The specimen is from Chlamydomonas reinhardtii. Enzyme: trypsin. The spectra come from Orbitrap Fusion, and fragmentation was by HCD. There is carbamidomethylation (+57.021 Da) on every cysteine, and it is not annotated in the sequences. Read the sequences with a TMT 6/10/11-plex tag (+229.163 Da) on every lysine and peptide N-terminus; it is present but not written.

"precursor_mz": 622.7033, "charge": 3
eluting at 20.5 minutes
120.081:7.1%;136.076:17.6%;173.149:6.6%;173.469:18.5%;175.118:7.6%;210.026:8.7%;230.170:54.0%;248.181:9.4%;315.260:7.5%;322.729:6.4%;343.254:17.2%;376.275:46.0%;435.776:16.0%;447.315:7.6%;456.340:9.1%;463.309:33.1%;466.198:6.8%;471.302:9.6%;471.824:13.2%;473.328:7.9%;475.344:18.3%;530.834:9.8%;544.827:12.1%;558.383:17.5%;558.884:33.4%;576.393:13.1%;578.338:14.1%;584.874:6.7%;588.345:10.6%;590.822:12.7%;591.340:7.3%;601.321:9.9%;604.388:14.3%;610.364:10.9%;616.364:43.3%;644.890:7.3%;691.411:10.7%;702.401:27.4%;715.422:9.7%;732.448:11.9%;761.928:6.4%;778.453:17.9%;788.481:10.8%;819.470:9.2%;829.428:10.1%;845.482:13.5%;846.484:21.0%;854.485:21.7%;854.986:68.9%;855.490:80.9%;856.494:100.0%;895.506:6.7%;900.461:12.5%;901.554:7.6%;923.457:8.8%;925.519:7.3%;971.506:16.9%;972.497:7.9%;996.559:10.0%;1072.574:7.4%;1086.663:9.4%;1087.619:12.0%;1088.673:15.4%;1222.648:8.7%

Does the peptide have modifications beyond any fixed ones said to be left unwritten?
No modifications to list.

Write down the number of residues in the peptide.
It contains 11 residues.

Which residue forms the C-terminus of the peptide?
K, lysine.

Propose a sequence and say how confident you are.
GKPEAFSLDSK
Match probability: 99%
Competing matches: none close

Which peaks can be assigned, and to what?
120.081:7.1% imm. F;136.076:17.6% unknown;173.149:6.6% unknown;173.469:18.5% unknown;175.118:7.6% unknown;210.026:8.7% unknown;230.170:54.0% cleaved tag;248.181:9.4% unknown;315.260:7.5% unknown;322.729:6.4% b2^2;343.254:17.2% unknown;376.275:46.0% y1;435.776:16.0% b4^2;447.315:7.6% unknown;456.340:9.1% unknown;463.309:33.1% y2;466.198:6.8% unknown;471.302:9.6% b5^2;471.824:13.2% unknown;473.328:7.9% unknown;475.344:18.3% unknown;530.834:9.8% unknown;544.827:12.1% b6^2;558.383:17.5% unknown;558.884:33.4% unknown;576.393:13.1% unknown;578.338:14.1% y3;584.874:6.7% unknown;588.345:10.6% b7^2;590.822:12.7% unknown;591.340:7.3% unknown;601.321:9.9% unknown;604.388:14.3% unknown;610.364:10.9% unknown;616.364:43.3% unknown;644.890:7.3% b8^2;691.411:10.7% y4;702.401:27.4% b9^2;715.422:9.7% unknown;732.448:11.9% unknown;761.928:6.4% unknown;778.453:17.9% y5;788.481:10.8% unknown;819.470:9.2% unknown;829.428:10.1% unknown;845.482:13.5% unknown;846.484:21.0% unknown;854.485:21.7% unknown;854.986:68.9% unknown;855.490:80.9% unknown;856.494:100.0% unknown;895.506:6.7% unknown;900.461:12.5% unknown;901.554:7.6% unknown;923.457:8.8% unknown;925.519:7.3% y6;971.506:16.9% unknown;972.497:7.9% unknown;996.559:10.0% y7;1072.574:7.4% unknown;1086.663:9.4% unknown;1087.619:12.0% unknown;1088.673:15.4% unknown;1222.648:8.7% y9
Probable co-eluting peptide: NEQLDAAYQEVK (3+), giving y2 (475.344) | y3 (604.388) | y4 (732.448) | b5 (829.428) | y5 (895.506) | b6 (900.461) | b7 (971.506)